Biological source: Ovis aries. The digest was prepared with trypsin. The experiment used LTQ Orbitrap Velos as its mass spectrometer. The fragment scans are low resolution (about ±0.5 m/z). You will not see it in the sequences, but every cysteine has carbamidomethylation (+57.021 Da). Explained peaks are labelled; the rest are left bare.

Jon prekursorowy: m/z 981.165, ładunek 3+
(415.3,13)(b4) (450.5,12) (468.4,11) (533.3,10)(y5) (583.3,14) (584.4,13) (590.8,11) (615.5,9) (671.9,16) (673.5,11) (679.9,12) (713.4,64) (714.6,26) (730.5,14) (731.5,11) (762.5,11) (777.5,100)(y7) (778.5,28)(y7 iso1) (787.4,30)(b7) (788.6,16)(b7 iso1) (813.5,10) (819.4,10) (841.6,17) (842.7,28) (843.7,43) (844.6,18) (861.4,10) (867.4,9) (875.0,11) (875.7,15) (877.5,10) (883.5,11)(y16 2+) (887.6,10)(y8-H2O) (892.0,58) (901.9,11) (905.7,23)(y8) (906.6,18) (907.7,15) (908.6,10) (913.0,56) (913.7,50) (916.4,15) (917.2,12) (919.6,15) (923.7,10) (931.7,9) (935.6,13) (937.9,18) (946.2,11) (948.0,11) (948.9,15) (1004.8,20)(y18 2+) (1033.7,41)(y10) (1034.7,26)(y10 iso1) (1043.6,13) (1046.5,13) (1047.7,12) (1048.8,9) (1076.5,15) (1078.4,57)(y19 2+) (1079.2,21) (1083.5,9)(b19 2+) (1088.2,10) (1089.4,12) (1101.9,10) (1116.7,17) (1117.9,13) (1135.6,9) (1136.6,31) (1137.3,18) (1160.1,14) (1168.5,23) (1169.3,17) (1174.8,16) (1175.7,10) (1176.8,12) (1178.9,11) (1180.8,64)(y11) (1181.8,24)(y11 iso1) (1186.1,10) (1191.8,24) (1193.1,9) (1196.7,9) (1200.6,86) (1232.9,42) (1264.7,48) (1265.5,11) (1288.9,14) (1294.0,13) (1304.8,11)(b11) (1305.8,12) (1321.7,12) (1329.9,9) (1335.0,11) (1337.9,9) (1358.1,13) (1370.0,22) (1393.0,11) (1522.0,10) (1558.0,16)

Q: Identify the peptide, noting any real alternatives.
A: GFPIKEDFLEQSEQLFGAKPM[+15.9949]SLTGR (0.99)

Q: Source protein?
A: Serpin family F member 2 (SERPINF2, A0AC11CEI1), residues 235 to 260; it is shared, with other genes numbering 1.

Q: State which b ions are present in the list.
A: b4, b7, b11 and b19.